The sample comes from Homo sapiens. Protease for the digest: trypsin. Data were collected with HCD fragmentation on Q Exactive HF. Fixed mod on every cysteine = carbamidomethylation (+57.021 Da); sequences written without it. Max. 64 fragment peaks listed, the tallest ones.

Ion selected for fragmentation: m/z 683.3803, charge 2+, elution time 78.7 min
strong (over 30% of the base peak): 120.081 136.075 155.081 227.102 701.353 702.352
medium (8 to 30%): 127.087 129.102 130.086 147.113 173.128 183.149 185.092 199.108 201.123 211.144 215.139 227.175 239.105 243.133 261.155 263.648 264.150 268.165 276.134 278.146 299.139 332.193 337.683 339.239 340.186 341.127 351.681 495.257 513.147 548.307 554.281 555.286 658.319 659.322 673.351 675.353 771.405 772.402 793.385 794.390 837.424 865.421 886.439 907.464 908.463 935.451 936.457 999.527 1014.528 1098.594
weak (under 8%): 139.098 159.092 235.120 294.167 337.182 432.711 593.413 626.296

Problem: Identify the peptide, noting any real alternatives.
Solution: GPIVLNPWDQVK (99%)

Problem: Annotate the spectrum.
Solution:
ion	m/z
a2	127.087
y1-H2O	129.102
y1-NH3	130.086
y1	147.113
b2	155.081
W immonium	159.092
b3	268.165
y5-NH3	658.319
y5	675.353
y6	772.402
y7	886.439
y8	999.527
y9	1098.594

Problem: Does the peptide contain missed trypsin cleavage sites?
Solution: No, none.

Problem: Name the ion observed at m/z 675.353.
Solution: It is y5 at m/z 675.353: the last 5 residues (WDQVK), charge 1+.

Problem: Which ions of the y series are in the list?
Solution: y1, y5, y6, y7, y8 and y9.